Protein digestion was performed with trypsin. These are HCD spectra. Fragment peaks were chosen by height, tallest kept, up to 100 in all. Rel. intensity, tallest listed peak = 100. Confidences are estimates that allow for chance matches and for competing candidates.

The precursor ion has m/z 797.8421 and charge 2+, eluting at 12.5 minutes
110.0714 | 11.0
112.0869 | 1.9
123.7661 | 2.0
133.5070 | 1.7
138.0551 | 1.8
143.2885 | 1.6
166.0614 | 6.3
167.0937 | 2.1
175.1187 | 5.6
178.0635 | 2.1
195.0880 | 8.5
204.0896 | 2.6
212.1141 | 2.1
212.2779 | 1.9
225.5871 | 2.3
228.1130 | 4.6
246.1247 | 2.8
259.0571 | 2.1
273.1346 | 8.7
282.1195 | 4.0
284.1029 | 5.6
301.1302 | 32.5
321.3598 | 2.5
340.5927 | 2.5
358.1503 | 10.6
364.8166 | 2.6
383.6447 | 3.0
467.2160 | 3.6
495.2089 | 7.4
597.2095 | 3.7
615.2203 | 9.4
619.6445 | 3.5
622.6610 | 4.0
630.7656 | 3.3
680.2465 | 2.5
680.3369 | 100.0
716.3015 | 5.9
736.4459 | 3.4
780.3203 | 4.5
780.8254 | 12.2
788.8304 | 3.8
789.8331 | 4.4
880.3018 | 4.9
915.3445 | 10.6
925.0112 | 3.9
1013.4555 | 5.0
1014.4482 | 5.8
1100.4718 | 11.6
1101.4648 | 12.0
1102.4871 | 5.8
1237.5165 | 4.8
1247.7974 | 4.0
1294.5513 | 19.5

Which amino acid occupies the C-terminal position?
Arginine (R)

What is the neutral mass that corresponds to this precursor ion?
1593.670 Da, calculated as (m/z − 1.00728) × 2.

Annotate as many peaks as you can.
- 175.12: y1
- 680.34: y6
- 1100.47: y10
- 1237.52: y11
- 1294.55: y12
- 716.30: y13(2+)
- 301.13: b2
- 358.15: b3
- 495.21: b4
- 915.34: b8
- 273.13: a2
- 467.22: a4
- 788.83: parent-H2O(2+)
- 167.09: int HG-CO
- 195.09: int HG
- 282.12: int GHS
- 110.07: H immonium
- 112.09: R-NH3 immonium

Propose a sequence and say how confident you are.
1. YHGHSMSDPGTSYR (confidence 99%)